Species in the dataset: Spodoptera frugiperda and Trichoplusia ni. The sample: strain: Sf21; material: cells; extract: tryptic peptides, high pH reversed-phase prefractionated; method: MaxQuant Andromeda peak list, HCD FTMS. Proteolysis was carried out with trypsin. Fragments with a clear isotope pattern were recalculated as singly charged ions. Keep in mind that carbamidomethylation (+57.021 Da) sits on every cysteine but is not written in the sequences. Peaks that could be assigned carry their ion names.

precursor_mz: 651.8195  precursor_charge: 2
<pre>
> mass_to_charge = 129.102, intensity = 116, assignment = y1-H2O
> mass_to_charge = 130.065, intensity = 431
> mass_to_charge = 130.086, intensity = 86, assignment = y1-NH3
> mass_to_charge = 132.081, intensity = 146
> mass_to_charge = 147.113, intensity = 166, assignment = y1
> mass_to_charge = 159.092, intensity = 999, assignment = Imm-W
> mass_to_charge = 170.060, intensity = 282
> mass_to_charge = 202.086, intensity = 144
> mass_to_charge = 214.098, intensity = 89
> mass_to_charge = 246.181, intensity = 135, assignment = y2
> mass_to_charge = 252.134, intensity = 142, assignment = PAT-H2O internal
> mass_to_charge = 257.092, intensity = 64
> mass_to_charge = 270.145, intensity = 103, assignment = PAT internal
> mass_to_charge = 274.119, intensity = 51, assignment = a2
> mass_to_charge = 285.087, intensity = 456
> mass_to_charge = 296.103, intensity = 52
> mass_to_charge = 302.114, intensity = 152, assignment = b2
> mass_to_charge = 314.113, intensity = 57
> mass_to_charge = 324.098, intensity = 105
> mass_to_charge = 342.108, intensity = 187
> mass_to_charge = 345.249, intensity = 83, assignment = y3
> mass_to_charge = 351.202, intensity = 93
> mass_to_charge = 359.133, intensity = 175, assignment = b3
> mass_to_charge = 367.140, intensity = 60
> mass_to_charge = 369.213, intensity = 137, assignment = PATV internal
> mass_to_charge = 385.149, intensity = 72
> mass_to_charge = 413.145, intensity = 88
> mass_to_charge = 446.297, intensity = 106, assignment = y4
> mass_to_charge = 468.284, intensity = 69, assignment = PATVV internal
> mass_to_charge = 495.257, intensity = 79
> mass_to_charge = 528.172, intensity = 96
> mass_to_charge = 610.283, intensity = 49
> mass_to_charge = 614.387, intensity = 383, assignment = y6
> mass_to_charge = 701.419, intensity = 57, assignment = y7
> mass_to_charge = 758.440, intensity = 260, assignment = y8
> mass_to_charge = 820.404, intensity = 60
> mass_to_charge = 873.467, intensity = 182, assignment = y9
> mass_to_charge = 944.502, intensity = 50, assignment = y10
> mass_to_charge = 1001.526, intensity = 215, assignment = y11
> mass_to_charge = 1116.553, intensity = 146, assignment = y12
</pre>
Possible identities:
- WDGADGSPATVVK (almost certain, 99%)
PTMs: none
Formula: C57H87N15O20
Precursor error: -0.6 ppm
Share of listed intensity explained: 59%
Bond coverage: 11 of 12
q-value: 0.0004
Order not fixed by the main ion series: P8-A9